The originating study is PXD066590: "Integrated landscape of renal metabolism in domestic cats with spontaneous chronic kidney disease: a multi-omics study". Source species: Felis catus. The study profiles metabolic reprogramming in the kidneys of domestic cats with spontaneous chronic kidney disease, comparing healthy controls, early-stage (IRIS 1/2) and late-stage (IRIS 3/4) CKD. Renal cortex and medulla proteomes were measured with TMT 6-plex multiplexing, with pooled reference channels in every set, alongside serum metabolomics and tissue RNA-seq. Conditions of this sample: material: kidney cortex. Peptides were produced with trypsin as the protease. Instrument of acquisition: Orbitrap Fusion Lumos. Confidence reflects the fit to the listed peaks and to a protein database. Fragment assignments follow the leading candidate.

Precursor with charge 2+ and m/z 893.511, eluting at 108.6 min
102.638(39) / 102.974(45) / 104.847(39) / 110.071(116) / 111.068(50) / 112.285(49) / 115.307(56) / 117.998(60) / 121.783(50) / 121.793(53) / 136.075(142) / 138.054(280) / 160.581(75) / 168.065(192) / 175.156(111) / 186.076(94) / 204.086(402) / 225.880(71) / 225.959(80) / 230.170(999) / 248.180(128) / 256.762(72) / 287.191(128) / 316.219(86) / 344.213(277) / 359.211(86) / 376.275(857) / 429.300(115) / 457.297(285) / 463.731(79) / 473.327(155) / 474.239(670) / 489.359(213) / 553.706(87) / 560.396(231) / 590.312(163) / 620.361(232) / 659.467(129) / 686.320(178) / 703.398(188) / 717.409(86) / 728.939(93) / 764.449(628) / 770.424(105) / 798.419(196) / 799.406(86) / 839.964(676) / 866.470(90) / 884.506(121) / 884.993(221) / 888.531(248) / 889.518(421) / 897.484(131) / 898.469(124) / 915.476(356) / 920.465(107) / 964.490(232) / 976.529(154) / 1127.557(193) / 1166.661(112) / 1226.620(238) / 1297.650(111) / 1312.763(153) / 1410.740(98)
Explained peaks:
ion	m/z
y1	376.275
y2	489.359
y3	560.396
y4	659.467
y8	1166.661
b1	344.213
b2	457.297
b3	620.361
b6	964.490
b7	1127.557
b8	1226.620
b9	1297.650
b10	1410.740
b4-H2O	703.398
a1	316.219
a2	429.300
p-H2O^2	884.506
p-NH3^2	884.993
imm(Y)	136.075
tag ion	230.170
Candidates:
#1 (tmt)-NLYTNEYVAIK(tmt), probability 99%
Modified residues: a TMT 6/10/11-plex tag on the N-terminus and a TMT 6/10/11-plex tag on K11
Formula: C77[13C]8H134N16[15N]2O23
Monoisotopic mass: 1785.0078 Da
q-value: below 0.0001
Order taken from the database: T4-E6